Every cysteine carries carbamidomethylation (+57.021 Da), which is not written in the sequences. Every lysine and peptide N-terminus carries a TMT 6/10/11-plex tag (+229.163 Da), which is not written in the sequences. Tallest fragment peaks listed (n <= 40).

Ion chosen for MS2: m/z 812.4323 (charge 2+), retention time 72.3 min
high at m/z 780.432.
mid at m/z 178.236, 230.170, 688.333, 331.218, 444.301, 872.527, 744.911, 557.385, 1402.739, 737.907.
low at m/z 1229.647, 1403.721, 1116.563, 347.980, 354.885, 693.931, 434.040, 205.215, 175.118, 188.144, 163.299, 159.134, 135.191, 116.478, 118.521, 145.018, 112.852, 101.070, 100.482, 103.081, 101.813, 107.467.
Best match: TIISLDTSQM(+15.99)NR (highly likely)
Modifications: oxidation on M10
Formula: C64[13C]4H119N18[15N]O24S
Theoretical neutral mass: 1622.8501 Da
Mass error: -0.0 ppm
Share of listed intensity explained: 58%
Bonds covered: 5 of 11
Protein match: Alkylglycerone-phosphate synthase (AGPS, A0ABI7ZJ06)
Neutral mass: 1622.850 Da
Order taken from the database: S4-D6, T7-N11
Peak labels:
- immonium Q, 101.070
- y1, 175.118
- cleaved tag, 230.170
- b1, 331.218
- b2, 444.301
- b3, 557.385
- y6-64, 688.333
- p-64^2, 780.432
- b6, 872.527
- y10-64, 1116.563
- y11-64, 1229.647

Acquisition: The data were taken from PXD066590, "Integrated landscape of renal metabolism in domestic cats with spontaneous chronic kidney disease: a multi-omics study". The sample analysed here came from Felis catus. Recorded for this sample: material: kidney cortex. The proteins had been digested by trypsin. Spectra from Orbitrap Fusion Lumos.